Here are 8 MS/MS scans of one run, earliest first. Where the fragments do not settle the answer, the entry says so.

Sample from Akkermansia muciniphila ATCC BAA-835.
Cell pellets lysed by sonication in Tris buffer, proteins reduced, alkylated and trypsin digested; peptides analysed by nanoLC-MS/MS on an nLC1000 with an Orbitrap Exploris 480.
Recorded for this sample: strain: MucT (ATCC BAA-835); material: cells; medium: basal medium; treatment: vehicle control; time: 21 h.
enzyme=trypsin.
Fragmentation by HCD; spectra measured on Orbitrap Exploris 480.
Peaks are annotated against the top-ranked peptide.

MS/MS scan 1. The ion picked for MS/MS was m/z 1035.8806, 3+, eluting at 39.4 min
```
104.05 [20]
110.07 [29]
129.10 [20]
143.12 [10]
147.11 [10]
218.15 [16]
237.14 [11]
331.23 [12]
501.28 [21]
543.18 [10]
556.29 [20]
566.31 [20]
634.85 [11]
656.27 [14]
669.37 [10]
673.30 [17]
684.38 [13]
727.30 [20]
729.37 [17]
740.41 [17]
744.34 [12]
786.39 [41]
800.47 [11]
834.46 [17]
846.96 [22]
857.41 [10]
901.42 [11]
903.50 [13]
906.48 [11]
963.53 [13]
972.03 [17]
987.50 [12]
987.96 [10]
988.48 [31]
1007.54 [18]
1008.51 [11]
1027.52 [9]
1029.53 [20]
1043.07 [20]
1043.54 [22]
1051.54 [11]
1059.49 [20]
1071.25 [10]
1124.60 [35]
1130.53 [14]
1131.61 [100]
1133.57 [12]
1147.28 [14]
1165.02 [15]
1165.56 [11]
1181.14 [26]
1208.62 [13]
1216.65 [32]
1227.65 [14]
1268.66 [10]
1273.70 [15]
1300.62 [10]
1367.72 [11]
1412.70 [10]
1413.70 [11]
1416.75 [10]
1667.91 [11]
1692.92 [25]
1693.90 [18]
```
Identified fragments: {"imm. M": 104.05, "imm. H": 110.07, "y1-H2O": 129.10, "y1": 147.11, "y2": 218.15, "internal VH": 237.14, "y3": 331.23, "y11^2+": 566.31, "y12^2+": 634.85, "b7-NH3": 656.27, "b7": 673.30, "y13^2+": 684.38, "b8-NH3": 727.30, "b8": 744.34, "y8": 800.47, "y16^2+": 846.96, "y17^2+": 903.50, "y9": 963.53, "y18^2+": 972.03, "b19^2+": 987.50, "y19^2+": 1007.54, "b20-NH3^2+": 1027.52, "p-H2O^3+": 1029.53, "y20^2+": 1043.07, "y21^2+": 1124.60, "y11": 1131.61, "y22^2+": 1181.14, "y23^2+": 1216.65, "y12": 1268.66, "b14": 1412.70, "b14 13C": 1413.70, "y16": 1692.92}
Match: AAMDGNLAIYAAHLPLDVHPAYGNNALLAK isolated at M+1
Conf.: probable
PTMs: none
Elemental formula: C140H218N38O40S
Cleavages seen: 16 of 29

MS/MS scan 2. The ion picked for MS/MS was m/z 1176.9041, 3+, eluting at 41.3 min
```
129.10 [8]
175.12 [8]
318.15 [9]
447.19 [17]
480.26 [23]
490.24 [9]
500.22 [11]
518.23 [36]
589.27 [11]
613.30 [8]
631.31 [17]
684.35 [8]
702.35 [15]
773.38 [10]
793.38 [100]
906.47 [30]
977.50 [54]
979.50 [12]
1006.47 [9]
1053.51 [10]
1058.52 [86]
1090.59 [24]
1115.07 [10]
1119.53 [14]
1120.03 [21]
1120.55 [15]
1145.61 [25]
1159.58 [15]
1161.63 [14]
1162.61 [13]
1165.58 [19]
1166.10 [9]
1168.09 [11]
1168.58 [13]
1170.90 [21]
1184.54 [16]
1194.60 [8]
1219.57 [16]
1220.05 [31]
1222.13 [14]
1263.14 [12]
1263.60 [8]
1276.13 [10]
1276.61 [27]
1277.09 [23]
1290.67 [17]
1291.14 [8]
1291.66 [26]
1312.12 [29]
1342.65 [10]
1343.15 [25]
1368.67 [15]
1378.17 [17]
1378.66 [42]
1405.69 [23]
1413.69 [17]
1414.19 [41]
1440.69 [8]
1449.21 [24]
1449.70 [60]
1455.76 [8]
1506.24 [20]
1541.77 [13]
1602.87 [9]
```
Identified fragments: {"y1": 175.12, "b3": 318.15, "b4": 447.19, "y4": 480.26, "a5": 490.24, "b5-H2O": 500.22, "b5": 518.23, "b6-H2O": 613.30, "b6": 631.31, "b7-H2O": 684.35, "b7": 702.35, "b8": 773.38, "y7": 793.38, "y8": 906.47, "y9": 977.50, "y18^2+": 979.50, "b21-H2O^2+": 1053.51, "y10": 1090.59, "y11": 1161.63, "p-H2O^3+": 1170.90, "b23^2+": 1184.54, "y22^2+": 1194.60, "b24^2+": 1220.05, "y23^2+": 1263.14, "b25^2+": 1276.61, "y12": 1290.67, "b26^2+": 1312.12, "y25^2+": 1343.15, "b27^2+": 1368.67, "y26^2+": 1378.66, "y13": 1405.69, "y27^2+": 1414.19, "y28-H2O^2+": 1440.69, "y28^2+": 1449.70, "y29^2+": 1506.24, "y30^2+": 1541.77}
Match: TCIEALAAACGHTQ(deam)SLHTNSLDEAIALPTDFSAR
Conf.: unlikely
Runners-up: TCIEALAAACGHTQSLHTN(deam)SLDEAIALPTDFSAR (unlikely); TCIEALAAACGHTQSLHTNSLDEAIALPTDFSAR isolated at M+1 (unlikely)
The 1 Da shift has two readings: isotope or deamidation.

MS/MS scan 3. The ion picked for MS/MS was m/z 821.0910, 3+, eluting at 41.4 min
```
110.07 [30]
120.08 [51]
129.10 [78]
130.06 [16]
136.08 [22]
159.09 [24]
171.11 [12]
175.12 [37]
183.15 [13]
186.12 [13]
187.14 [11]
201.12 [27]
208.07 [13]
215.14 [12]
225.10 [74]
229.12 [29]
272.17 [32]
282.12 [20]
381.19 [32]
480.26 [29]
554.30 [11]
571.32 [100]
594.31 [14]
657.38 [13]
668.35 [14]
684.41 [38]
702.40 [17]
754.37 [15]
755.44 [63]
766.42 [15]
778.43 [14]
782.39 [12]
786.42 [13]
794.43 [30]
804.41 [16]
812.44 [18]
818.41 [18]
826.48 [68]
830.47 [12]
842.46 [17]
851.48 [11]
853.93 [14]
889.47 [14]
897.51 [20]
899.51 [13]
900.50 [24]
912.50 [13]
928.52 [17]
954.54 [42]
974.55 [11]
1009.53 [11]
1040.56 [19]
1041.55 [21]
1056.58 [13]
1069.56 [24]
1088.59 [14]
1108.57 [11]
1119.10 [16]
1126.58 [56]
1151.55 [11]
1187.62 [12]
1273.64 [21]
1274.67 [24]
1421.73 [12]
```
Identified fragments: {"imm. H": 110.07, "imm. F": 120.08, "y1": 175.12, "internal GK": 186.12, "internal VE-CO": 201.12, "b2": 225.10, "internal VE": 229.12, "b3": 282.12, "b4": 381.19, "b5": 480.26, "y5-NH3": 554.30, "y5": 571.32, "b11^2+": 594.31, "y6": 684.41, "y7": 755.44, "b15^2+": 782.39, "b8-H2O": 794.43, "b8": 812.44, "y8": 826.48, "y9": 897.51, "y10": 954.54, "b21-H2O^2+": 1041.55, "y11": 1069.56, "y12-H2O": 1108.57, "y12": 1126.58, "b11": 1187.62, "y13": 1273.64}
Match: SHGVVGKFVEFFGDGAAALPLADR isolated at M+1
Conf.: confident
PTMs: none
Elemental formula: C113H170N30O32
Cleavages seen: 15 of 23

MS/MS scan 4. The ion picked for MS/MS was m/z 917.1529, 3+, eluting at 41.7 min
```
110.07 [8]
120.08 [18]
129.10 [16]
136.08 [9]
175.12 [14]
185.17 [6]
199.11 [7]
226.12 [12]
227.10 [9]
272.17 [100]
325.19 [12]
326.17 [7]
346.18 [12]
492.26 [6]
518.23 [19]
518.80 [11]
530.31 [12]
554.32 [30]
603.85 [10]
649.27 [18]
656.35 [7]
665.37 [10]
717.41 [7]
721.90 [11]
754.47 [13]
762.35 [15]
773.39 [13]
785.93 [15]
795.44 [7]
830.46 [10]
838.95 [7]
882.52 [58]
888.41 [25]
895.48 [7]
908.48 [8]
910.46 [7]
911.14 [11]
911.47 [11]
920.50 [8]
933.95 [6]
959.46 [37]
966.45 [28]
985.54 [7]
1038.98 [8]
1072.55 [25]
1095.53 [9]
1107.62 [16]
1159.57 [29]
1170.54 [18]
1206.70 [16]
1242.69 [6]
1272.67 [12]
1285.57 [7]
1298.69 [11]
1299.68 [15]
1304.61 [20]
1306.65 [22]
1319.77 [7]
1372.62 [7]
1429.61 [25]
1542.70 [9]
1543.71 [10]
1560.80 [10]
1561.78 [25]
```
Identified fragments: {"imm. F": 120.08, "y1": 175.12, "internal PEV": 326.17, "b4": 492.26, "y5": 530.31, "b12-H2O^2+": 656.35, "b12^2+": 665.37, "b6": 717.41, "b13^2+": 721.90, "y7": 773.39, "b14^2+": 795.44, "b15-NH3^2+": 830.46, "b15^2+": 838.95, "y8": 888.41, "p-NH3^3+": 911.14, "y9": 959.46, "y10": 1072.55, "y11": 1159.57, "b11": 1242.69, "y12": 1306.65}
Match: STRFPKPEVLSSLFSLADNEGANIR isolated at M+1
Conf.: confident
PTMs: none
Elemental formula: C121H194N34O39
Cleavages seen: 12 of 24

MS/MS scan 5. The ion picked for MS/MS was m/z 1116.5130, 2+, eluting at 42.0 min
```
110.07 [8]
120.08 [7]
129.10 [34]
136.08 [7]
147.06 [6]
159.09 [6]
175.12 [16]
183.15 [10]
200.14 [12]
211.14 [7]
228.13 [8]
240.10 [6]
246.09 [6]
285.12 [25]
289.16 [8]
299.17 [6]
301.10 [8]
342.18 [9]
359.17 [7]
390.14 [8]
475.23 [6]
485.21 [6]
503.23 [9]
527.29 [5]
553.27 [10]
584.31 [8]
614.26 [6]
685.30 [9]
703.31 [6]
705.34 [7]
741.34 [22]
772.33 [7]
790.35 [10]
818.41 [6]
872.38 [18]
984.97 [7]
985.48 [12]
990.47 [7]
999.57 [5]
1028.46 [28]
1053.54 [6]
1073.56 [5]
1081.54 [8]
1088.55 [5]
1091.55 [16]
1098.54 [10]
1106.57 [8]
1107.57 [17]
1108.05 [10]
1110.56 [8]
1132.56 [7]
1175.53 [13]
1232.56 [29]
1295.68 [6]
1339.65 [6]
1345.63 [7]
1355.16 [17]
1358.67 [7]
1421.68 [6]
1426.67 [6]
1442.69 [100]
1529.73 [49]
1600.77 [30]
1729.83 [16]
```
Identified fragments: {"imm. F": 120.08, "imm. Y": 136.08, "y1": 175.12, "internal PL-CO": 183.15, "internal PL": 211.14, "y2": 289.16, "b3-H2O": 301.10, "internal C(pam)AL": 359.17, "b4": 390.14, "a5": 475.23, "b5-H2O": 485.21, "b5": 503.23, "y4": 553.27, "b6-H2O": 614.26, "b7-H2O": 685.30, "b7": 703.31, "y6": 741.34, "b8-H2O": 772.33, "b8": 790.35, "y7": 872.38, "y9": 1028.46, "y10": 1175.53, "y11": 1232.56, "y12": 1345.63, "y13": 1442.69, "y14": 1529.73, "y15": 1600.77, "y16": 1729.83}
Match: GSC(pam)ALEASPLGFGVMGMTYNR
Conf.: likely

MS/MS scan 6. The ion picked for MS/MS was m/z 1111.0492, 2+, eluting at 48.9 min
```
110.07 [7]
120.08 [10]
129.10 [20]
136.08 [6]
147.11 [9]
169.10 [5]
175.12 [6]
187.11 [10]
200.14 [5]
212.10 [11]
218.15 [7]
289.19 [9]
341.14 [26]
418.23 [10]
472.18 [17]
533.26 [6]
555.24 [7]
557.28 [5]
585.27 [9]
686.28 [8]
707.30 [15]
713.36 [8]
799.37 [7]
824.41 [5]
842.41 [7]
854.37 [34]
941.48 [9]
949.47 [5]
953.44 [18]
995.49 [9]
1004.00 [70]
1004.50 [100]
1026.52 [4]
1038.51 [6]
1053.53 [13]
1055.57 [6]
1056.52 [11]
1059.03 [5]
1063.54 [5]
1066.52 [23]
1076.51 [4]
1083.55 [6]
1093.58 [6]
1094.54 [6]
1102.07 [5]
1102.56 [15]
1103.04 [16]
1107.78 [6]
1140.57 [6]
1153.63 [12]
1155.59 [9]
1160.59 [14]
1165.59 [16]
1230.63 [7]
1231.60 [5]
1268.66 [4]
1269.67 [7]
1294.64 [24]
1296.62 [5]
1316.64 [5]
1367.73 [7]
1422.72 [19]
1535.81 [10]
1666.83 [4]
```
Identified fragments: {"imm. F": 120.08, "y1-H2O": 129.10, "y1": 147.11, "a2": 187.11, "y2-H2O": 200.14, "internal PN": 212.10, "y2": 218.15, "y3": 289.19, "internal PNE": 341.14, "y4": 418.23, "internal PNEM": 472.18, "y5": 533.26, "b5": 555.24, "internal PNEML": 585.27, "b6": 686.28, "y6": 707.30, "internal PNEMLK": 713.36, "b7": 799.37, "y7": 854.37, "y8": 953.44, "y17-NH3^2+": 995.49, "y17^2+": 1004.00, "y17^2+ 13C": 1004.50, "b9-H2O": 1038.51, "y18^2+": 1053.53, "b9": 1056.52, "y9": 1066.52, "b10": 1155.59, "y10": 1165.59, "b11": 1268.66, "y11": 1294.64, "b12": 1367.73, "y12": 1422.72, "y13": 1535.81, "y14": 1666.83}
Match: DVPNEMLKEVLVFC(pam)DEAAK
Conf.: probable
PTMs: propionamide on C14
Elemental formula: C97H157N23O32S2
Cleavages seen: 16 of 18

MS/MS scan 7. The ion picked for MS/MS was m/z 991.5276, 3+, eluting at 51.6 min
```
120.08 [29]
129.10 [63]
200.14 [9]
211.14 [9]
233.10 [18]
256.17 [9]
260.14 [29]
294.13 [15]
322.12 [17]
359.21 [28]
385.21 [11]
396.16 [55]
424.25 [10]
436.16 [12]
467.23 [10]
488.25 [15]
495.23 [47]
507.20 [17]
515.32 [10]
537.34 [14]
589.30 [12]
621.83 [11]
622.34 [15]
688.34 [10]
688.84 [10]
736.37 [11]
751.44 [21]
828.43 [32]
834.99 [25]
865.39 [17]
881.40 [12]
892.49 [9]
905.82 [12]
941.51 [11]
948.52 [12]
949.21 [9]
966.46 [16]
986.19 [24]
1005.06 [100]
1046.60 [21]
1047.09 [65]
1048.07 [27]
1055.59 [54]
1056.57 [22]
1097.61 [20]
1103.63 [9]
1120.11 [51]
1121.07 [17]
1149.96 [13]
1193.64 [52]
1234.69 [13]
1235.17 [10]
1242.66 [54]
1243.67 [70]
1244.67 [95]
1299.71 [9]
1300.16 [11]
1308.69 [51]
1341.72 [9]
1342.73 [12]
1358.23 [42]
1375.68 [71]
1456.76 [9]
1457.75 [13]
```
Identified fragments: {"imm. F": 120.08, "a2": 294.13, "b2": 322.12, "b3": 436.16, "b4": 507.20, "y11^2+": 621.83, "y11^2+ 13C": 622.34, "y7": 828.43, "b7": 881.40, "y8": 941.51, "y11": 1242.66, "y11 13C": 1243.67, "y11 13C2": 1244.67, "y12": 1341.72, "y12 13C": 1342.73, "y13": 1456.76}
Match: FC(pam)NAFNIPLVNLVDVPGFLPGKNQER
Conf.: possible

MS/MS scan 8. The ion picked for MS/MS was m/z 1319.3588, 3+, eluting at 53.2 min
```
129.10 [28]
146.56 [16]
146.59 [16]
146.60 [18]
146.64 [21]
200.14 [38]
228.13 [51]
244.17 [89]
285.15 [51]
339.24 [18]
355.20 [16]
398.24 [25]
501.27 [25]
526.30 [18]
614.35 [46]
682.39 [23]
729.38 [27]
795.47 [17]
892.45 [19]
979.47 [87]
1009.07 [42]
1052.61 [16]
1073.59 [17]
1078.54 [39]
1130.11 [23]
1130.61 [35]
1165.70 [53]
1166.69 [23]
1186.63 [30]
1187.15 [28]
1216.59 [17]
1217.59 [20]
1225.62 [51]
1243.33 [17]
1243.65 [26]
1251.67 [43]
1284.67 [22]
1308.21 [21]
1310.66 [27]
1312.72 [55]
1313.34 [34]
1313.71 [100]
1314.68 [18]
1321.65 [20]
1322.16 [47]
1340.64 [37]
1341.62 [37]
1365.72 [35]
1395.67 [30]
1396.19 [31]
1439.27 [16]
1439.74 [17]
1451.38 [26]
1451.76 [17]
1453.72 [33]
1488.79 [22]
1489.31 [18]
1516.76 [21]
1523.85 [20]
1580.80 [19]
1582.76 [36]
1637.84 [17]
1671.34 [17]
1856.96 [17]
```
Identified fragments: {"y1-H2O": 129.10, "a2": 200.14, "b2": 228.13, "y2": 244.17, "b3": 285.15, "internal PIK": 339.24, "y3-NH3": 355.20, "b4": 398.24, "y4": 501.27, "b5": 526.30, "y5": 614.35, "b7": 682.39, "y6": 729.38, "b8": 795.47, "y7": 892.45, "y8": 979.47, "b10": 1052.61, "y9": 1078.54, "b20^2+": 1130.61, "b11": 1165.70, "b21^2+": 1187.15, "y10": 1225.62, "b22^2+": 1251.67, "b23^2+": 1308.21, "p-NH3^3+": 1313.34, "y22^2+": 1322.16, "y11": 1340.64, "b24^2+": 1365.72, "y23^2+": 1395.67, "b25^2+": 1439.27, "y12": 1453.72, "b26^2+": 1488.79, "y25^2+": 1516.76, "y26^2+": 1580.80, "y13": 1582.76, "b29^2+": 1671.34}
Match: NIGLQGVLKEIFPIKSYDEN(deam)IELDFVSYDIEQPK isolated at M+1
Conf.: probable
PTMs: deamidation on N20
Elemental formula: C182H280N40O58
Cleavages seen: 22 of 33